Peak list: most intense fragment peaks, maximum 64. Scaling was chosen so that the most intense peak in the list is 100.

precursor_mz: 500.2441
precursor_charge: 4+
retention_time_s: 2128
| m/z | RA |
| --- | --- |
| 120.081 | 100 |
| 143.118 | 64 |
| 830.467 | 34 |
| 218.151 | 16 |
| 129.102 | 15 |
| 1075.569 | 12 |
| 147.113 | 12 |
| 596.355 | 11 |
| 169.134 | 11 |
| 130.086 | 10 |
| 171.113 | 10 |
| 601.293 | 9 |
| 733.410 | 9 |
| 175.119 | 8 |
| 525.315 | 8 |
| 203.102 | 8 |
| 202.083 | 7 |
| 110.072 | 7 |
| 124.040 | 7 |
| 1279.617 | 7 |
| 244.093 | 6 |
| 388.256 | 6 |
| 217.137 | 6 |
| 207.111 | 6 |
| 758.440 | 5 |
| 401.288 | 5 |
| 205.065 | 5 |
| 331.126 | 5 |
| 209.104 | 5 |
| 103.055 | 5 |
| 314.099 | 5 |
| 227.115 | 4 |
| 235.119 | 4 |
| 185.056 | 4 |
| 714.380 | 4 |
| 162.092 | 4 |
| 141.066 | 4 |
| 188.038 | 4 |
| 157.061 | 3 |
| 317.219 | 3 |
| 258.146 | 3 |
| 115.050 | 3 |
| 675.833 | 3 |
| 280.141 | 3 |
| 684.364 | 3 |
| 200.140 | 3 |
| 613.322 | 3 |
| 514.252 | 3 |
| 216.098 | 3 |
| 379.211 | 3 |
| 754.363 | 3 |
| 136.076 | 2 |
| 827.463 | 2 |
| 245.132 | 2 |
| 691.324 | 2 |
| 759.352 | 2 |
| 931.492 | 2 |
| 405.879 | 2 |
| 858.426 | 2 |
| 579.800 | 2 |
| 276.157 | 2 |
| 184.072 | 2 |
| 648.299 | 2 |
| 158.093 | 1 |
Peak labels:
110.072	immonium H
120.081	immonium F
129.102	y1-H2O
130.086	y1-NH3
143.118	a2
147.113	y1
171.113	b2
184.072	internal-SN-H2O
200.140	y2-H2O
202.083	internal-SN
205.065	internal-GM[+15.9949]
209.104	internal-HA
216.098	internal-NE-CO
218.151	y2
235.119	internal-PH
244.093	internal-NE
280.141	internal-AHA
317.219	y3
331.126	internal-SNE
379.211	internal-AHAV
388.256	y4
514.252	internal-PHAHA
525.315	y5
596.355	y6
613.322	internal-PHAHAV
648.299	b6
675.833	y14 2+
733.410	y7
830.467	y8
1075.569	y11
1279.617	y13
Peptide: GLFSNEAGM[+15.9949]GSTPHAHAVAK
Confidence in the match: 99%
Alternative assignments: none
PTMs: oxidation on M9; Molecular formula: C85H132N26O28S; Precursor mass error: +2.4 ppm; Explained intensity: 74%; Bond coverage: 12 of 19; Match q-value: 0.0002; Protein match: Amino acid carrier (TPE_1876, S5ZVM0); Measured neutral mass: 1996.947 Da; Order not shown by the fragments: G1-L2, F3-E6, G8-M9, G10-T12

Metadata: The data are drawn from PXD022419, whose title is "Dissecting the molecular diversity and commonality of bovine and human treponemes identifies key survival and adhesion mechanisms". The sample: organism: Treponema pedis; material: cell pellet. The peptides come from proteins digested with trypsin. Note that the instrument was Q Exactive.